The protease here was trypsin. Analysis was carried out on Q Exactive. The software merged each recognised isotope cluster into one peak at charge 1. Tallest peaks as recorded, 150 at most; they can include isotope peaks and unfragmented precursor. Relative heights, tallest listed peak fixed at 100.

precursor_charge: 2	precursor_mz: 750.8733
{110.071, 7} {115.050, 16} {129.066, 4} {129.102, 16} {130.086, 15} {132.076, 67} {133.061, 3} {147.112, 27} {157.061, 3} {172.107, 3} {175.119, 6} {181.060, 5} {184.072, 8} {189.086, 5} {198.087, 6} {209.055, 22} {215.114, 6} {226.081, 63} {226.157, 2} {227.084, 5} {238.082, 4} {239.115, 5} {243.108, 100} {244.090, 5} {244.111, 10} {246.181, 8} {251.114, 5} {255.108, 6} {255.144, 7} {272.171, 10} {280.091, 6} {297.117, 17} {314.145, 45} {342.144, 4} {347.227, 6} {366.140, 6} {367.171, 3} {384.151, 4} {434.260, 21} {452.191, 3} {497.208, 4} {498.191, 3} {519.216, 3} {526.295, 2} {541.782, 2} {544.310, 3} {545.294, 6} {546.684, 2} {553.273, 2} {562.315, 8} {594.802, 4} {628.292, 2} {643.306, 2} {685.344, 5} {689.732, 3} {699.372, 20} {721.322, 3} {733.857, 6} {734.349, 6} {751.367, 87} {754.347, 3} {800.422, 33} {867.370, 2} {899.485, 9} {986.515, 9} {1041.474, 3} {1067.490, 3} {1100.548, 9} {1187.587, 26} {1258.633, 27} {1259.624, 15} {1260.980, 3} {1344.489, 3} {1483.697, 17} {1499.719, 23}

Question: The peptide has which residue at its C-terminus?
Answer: K (lysine).

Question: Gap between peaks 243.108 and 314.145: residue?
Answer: With a residue mass of 71.037, alanine (A) matches the gap of 71.037.

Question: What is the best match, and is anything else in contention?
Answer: NQASNSVTHQSTVK
Match confidence: 0.99

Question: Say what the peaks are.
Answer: imm(H) = 110.071 | y1-H2O = 129.102 | y1-NH3 = 130.086 | y1 = 147.112 | ST internal = 189.086 | a2 = 215.114 | b2-NH3 = 226.081 | b2-NH3 iso1 = 227.084 | b2 = 243.108 | b2 iso1 = 244.111 | y2 = 246.181 | b3-NH3 = 297.117 | b3 = 314.145 | y3 = 347.227 | THQ internal = 367.171 | b4-NH3 = 384.151 | y4 = 434.260 | b5-H2O = 497.208 | b5-NH3 = 498.191 | y10-H2O(2+) = 541.782 | y5-H2O = 544.310 | y5-NH3 = 545.294 | y5 = 562.315 | b12(2+) = 628.292 | y13-NH3(2+) = 685.344 | y6 = 699.372 | y7 = 800.422 | y8 = 899.485 | y9 = 986.515 | b10 = 1067.490 | y10 = 1100.548 | y11 = 1187.587 | y12 = 1258.633

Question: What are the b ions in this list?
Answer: b2, b3, b10 and b12.

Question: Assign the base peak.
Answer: The ion observed at m/z 243.108 is b2. It represents the first 2 residues (NQ), charge 1+.

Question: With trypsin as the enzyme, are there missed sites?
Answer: It has none.